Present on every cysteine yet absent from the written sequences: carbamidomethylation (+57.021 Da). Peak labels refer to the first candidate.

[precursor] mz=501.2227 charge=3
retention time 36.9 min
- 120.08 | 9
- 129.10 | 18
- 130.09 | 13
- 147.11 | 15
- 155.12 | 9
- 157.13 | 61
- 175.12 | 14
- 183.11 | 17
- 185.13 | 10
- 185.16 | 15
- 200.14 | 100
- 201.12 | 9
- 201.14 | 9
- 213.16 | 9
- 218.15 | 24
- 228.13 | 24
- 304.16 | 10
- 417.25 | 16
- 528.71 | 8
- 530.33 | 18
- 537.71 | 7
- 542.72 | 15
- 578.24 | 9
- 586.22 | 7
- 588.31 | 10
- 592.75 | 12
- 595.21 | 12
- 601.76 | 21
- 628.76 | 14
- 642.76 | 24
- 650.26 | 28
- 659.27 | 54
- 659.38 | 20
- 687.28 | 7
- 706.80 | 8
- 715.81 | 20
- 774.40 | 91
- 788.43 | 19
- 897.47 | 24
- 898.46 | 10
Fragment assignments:
147.11	y(1)
218.15	y(2)
601.76	y(11)²⁺
659.27	y(12)²⁺
715.81	y(13)²⁺
185.13	b(2)
129.10	y(1)-H2O
130.09	y(1)-NH3
200.14	y(2)-H2O
201.12	y(2)-NH3
592.75	y(11)-H2O²⁺
650.26	y(12)-H2O²⁺
706.80	y(13)-H2O²⁺
157.13	a(2)
Proposed peptides:
1. ALDSMQASLEAEAK plus a calcium ion in place of two protons (+37.947 Da), site not determined	40%
Measured neutral mass: 1500.646 Da

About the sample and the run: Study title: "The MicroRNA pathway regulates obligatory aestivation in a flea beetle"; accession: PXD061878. Source species: Psylliodes chrysocephalus. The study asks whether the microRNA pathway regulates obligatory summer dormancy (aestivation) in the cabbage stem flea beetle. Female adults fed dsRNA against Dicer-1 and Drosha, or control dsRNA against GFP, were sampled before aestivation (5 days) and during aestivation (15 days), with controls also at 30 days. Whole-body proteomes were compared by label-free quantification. Sample details: material: whole body, adult females (pool of 4). The digestion used trypsin. Instrument used: Q Exactive. Fragmentation used: HCD.